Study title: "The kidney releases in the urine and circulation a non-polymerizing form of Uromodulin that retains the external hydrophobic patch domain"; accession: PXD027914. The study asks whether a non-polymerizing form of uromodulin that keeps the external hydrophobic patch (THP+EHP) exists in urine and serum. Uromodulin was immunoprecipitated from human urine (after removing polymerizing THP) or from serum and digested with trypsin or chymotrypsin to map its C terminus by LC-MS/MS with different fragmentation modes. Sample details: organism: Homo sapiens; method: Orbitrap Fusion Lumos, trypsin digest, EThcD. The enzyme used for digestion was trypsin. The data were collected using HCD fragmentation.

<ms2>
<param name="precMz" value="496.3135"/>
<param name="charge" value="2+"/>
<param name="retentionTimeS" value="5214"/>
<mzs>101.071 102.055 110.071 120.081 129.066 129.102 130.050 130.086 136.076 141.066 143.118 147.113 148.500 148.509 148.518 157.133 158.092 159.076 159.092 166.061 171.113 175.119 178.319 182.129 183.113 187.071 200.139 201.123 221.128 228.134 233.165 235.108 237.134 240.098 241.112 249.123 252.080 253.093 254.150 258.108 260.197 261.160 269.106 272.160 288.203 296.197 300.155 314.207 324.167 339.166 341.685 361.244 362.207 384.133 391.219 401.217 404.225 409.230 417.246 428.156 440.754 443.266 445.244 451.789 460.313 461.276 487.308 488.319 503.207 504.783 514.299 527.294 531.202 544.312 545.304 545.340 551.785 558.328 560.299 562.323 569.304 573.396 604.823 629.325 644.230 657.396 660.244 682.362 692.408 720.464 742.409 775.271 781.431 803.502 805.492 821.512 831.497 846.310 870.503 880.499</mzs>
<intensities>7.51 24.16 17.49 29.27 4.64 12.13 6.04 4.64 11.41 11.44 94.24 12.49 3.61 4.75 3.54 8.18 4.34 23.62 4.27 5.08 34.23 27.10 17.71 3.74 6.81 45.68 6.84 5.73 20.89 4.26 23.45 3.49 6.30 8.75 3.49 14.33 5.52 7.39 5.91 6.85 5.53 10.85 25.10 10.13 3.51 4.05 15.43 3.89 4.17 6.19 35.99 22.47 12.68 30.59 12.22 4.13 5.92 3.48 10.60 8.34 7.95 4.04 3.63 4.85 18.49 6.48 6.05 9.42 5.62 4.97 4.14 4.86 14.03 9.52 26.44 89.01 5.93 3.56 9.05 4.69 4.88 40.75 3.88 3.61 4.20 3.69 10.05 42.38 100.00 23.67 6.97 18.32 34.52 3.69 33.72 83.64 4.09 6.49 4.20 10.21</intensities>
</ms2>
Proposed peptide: AVTFLVTIK [0.99]
Formula: C48H82N10O12 | Bond coverage: 7 of 8 | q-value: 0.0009 | Precursor neutral mass: 990.612 Da | Cleavage: one end was not made by the enzyme | Residues the ladder does not order: A1-V2
Peak assignments:
y1 147.113
y2 260.197
y3 361.244
y4 460.313
y5 573.396
y6 720.464
y7 821.512
b2 171.113
b3 272.160
y1-18 129.102
y1-17 130.086
y7-18 803.502
y8-18(2+) 451.789
b3-18 254.150
b4-18 401.217
b5-18 514.299
a2 143.118
precursor-18(2+) 487.308
int. LVT-18 296.197
int. LVT 314.207
int. TFL 362.207
int. VTFL 461.276
imm F 120.081